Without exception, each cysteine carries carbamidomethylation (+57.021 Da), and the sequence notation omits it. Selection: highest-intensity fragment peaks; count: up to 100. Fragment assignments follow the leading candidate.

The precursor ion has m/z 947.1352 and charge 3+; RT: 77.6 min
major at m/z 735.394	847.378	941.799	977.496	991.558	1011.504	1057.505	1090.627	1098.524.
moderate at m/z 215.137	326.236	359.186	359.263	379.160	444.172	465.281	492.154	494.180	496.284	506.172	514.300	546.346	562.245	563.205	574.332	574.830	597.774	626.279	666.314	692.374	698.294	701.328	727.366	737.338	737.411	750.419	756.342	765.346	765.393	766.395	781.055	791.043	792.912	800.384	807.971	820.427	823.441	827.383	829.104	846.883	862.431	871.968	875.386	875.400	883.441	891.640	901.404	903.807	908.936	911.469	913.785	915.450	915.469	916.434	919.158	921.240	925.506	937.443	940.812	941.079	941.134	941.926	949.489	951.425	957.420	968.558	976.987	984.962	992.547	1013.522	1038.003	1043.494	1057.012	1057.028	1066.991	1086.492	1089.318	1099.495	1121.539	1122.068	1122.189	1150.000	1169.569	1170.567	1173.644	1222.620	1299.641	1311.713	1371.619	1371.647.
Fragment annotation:
y3 +IVK	359.263
y6 +DYW	823.441
y8 +GM	1011.504
y9 +S	1098.524
y10 +A	1169.569
y12 +DS	1371.619
y14++ +GT	765.346
y15++ +Y	846.883
y16++ +G	875.386
y19++ +LLV	1038.003
b6	666.314
b7 +V	765.393
b9 +LL	991.558
b9++	496.284
b10 +V	1090.627
b11++ +G	574.332
y7-NH3	937.443
y14-H2O++	756.342
b17-H2O++	862.431
b21-H2O++	1057.505
a2	215.137
prec-H2O+++	941.134
int. GYGT	379.160
y10 isotope	1170.567
Possible identities:
  ELTNHAVLLVGYGTDSASGMDYWIVK: good, 90%
Modifications: none
Share of listed intensity explained: 30%
Protein match: Dipeptidyl peptidase 1 (CTSC, P53634)
Protein positions: 401-426
Termini: one end was not made by the enzyme

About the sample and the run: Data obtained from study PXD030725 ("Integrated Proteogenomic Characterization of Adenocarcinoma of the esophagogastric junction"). The origin of the sample is Homo sapiens. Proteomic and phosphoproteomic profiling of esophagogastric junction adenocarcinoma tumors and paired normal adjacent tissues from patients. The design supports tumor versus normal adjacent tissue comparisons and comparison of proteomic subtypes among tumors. Digestion enzyme: trypsin. Acquisition was done on autoflex.